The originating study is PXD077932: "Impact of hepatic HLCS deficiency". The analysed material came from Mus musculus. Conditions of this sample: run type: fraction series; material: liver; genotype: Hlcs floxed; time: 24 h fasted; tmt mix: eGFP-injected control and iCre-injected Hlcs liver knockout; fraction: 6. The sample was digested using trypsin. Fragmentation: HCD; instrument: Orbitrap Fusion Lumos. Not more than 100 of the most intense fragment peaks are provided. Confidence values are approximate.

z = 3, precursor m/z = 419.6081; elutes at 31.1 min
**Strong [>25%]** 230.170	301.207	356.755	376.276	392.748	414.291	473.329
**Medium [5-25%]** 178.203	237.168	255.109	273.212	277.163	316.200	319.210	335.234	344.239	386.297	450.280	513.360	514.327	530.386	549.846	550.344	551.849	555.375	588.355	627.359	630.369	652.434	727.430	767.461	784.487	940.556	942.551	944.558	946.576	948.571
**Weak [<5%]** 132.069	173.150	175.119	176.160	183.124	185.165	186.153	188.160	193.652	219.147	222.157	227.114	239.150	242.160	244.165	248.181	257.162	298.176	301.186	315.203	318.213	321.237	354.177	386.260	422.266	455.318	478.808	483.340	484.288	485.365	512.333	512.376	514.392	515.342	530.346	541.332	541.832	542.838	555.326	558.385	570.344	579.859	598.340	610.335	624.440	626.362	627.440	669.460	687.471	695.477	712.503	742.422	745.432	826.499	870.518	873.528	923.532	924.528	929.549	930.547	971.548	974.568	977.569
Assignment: (+229.16)-AIVRDPK(+229.16) (confidence 0.99)
Mods: a TMT 6/10/11-plex tag on the N-terminus and a TMT 6/10/11-plex tag on K7 | Molecular formula: C51[13C]8H103N13[15N]2O14 | Calculated mass: 1255.8018 Da | Bond coverage: 6 of 6 | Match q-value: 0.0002 | Neutral mass: 1255.802 Da | Residues whose order the peaks leave open: none
Peak labels: 376.28 y1 +K(+229.16), 473.33 y2 +P, 237.17 y2²⁺, 588.36 y3 +D, 422.27 y5²⁺ +VR, 478.81 y6²⁺ +I, 301.21 b1 +(+229.16)-A, 414.29 b2 +I, 513.36 b3 +V, 669.46 b4 +R, 335.23 b4²⁺, 784.49 b5 +D, 392.75 b5²⁺, 455.32 y2-H2O, 570.34 y3-H2O, 727.43 y4-NH3, 826.50 y5-NH3, 652.43 b4-NH3, 767.46 b5-NH3, 273.21 a1, 386.30 a2, 485.37 a3, 484.29 int IVRD, 230.17 cleaved tag